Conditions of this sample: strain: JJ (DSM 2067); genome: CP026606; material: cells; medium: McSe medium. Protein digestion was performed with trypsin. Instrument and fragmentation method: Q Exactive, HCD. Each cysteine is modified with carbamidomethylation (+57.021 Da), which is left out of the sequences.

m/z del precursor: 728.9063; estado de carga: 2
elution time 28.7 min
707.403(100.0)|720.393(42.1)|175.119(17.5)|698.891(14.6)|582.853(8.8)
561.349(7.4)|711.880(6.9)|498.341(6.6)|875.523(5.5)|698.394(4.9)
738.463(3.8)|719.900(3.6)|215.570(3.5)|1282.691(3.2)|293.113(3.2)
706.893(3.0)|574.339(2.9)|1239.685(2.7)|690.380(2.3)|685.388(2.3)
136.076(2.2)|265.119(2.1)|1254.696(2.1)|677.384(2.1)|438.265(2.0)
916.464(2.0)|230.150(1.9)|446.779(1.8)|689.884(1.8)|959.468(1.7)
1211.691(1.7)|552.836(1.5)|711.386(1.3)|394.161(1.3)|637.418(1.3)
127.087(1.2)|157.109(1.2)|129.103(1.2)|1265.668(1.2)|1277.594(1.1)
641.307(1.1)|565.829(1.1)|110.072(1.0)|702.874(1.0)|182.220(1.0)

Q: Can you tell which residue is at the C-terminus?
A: R = arginine.

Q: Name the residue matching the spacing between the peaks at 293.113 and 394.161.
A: The gap equals 101.048 and corresponds to threonine (T), which has a residue mass of 101.048.

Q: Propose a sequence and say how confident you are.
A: YETK(carb)HTRPLIR (90%)

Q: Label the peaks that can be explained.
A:
imm H: 110.072
imm Y: 136.076
y1-H2O: 157.109
y1: 175.119
a2: 265.119
b2: 293.113
b3: 394.161
y7-NH3(2+): 438.265
y7(2+): 446.779
y4: 498.341
y9-NH3(2+): 574.339
y9(2+): 582.853
y5-NH3: 637.418
precursor-H2O(2+): 719.900
precursor-NH3(2+): 720.393
y6-NH3: 738.463
y7-NH3: 875.523
b7: 959.468
a10: 1254.696
b10-NH3: 1265.668
b10: 1282.691

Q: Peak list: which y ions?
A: y1, y4, y7 and y9.